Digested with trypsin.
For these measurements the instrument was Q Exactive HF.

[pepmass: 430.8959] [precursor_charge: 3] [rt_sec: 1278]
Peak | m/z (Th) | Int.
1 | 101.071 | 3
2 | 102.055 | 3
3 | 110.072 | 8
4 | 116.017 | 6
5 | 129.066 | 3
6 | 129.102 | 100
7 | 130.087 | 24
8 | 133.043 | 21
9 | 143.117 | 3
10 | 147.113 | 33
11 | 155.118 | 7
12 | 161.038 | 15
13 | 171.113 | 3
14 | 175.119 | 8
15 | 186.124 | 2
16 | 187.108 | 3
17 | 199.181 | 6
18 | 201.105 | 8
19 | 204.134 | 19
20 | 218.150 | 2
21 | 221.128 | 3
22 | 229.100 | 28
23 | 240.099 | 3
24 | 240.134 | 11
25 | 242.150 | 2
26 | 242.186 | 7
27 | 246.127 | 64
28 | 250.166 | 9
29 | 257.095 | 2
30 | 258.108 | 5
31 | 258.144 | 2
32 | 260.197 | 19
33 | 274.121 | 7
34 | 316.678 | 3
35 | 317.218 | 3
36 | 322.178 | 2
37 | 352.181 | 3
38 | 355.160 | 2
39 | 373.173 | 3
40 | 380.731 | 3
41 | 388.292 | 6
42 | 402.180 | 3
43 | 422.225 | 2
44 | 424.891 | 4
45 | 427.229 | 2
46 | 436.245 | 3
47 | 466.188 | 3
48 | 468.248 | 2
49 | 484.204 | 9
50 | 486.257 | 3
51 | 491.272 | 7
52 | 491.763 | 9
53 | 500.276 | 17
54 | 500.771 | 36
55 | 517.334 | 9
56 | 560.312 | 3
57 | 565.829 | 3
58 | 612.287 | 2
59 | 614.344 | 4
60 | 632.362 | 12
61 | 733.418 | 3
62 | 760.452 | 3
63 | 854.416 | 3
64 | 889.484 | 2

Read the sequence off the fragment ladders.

The precursor appears at m/z 430.8959 with charge 3+; its neutral mass is 1289.666 Da.

y ions, from the C-terminus, starting at water plus a proton (19.018):
y1 147.113: +128.095 = K
y2 260.197: +113.084 = L/I
y3 388.292: +128.095 = K
y4 517.334: +129.042 = E
y5 632.362: +115.028 = D
y6 760.452: +128.090 = K
Intact peptide (MH+) less the final y ion: 530.22 = a gap (residues unknown)

b series, read from the N-terminus, beginning at a proton (1.007):
b2 274.121: +273.114 = possibly C(+57.02) + L/I, or S + W (order not shown)
b3 402.180: +128.059 = Q

From b 402.180, y 760.452 and the neutral mass: 129.05 = E

Reading, N- to C-terminus: [273.114 Da]QEKDEKLK (unresolved stretches are given as masses). Leu and Ile weigh the same, so both are written L.

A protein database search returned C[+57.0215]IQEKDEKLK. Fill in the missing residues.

Gap 273.114 -> C[+57.0215]I (273.115)
Its calculated mass is 1289.665 Da, and the precursor gives 1289.666.

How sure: 99%
Fragment assignments:
y1-H2O 129.102
a2 246.127
y8-NH3++ 500.771
y1 147.113
y1-NH3 130.087
a1 133.043
y2 260.197
y8-H2O++ 500.276
y5 632.362
internal EK-H2O 240.134
y4-H2O++ 250.166
y4 517.334
b2 274.121
y2-H2O 242.186
y3 388.292
internal QE 258.108
precursor-H2O+++ 424.891
y5-H2O 614.344
y6++ 380.731
immonium E 102.055
internal QE-H2O 240.099
y7-H2O++ 436.245
y6 760.452
b3 402.180
immonium Q 101.071
y9++ 565.829
internal EKD 373.173
internal DEKL 486.257
internal EK 258.144
internal EKD-H2O 355.160
internal IQ 242.150